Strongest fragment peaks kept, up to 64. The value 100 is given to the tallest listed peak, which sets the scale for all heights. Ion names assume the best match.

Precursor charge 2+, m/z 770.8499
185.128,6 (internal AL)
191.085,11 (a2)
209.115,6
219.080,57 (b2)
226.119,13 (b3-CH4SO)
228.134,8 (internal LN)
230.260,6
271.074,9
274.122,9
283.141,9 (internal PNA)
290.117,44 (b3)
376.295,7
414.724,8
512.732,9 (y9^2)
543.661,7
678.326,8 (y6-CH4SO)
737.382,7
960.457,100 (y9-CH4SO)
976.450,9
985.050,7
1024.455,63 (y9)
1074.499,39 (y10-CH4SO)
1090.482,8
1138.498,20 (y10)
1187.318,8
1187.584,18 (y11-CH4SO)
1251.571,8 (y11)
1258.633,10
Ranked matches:
1. M(+15.99)AALNPNATM(+15.99)SMTR [0.45]
2. M(+15.99)AALNPNATMSM(+15.99)TR [0.40]
Too few site-determining ions to place the modification firmly.
Source protein: magnesium chelatase (bchH-1, Q8KB39)

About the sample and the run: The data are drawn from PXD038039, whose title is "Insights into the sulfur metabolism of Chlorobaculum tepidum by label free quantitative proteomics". Organism(s): Chlorobaculum tepidum TLS. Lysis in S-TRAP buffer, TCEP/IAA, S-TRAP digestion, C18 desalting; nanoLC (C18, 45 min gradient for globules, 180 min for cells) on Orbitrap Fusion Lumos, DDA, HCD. Sample conditions: material: extracellular sulfur globules; time: 40 hours post incubation. Enzymatic digestion was performed using trypsin. Dissociation method: HCD.